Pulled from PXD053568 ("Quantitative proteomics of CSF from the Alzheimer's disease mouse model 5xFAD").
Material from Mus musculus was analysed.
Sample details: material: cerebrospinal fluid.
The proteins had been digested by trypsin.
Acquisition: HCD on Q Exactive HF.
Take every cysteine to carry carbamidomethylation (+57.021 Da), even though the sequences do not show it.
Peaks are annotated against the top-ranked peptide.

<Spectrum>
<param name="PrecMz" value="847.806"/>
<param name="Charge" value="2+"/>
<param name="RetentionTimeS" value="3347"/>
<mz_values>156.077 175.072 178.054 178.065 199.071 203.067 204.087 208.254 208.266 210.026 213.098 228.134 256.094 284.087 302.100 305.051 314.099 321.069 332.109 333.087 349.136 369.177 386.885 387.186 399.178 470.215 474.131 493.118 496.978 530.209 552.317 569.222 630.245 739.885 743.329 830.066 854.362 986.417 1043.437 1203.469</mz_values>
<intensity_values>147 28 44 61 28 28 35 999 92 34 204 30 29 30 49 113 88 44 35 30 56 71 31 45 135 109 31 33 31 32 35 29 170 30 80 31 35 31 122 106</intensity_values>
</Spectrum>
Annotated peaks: {"y1 +H": 156.077, "y2 +G": 213.098, "y3 +W": 399.178, "y4 +A": 470.215, "y5 +C": 630.245, "y6 +L": 743.329, "y8 +DQ": 986.417, "y9 +G": 1043.437, "y10 +C": 1203.469, "b2 +DS": 203.067, "b3 +E": 332.109, "y7-NH3": 854.362, "b3-H2O": 314.099, "b4-H2O": 474.131, "a2": 175.072, "internal-CGD": 333.087, "internal-CCGD": 493.118}
Shortlist:
* DSECCGDQLCAWGH (0.99)
Calculated mass: 1693.5919 Da; Cleavages seen: 11 of 13; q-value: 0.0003; Protein match: Dickkopf-related protein 3 (Dkk3, Q9QUN9); Protein positions: 181-194; Observed mass: 1693.597 Da; Specificity: one end was not made by the enzyme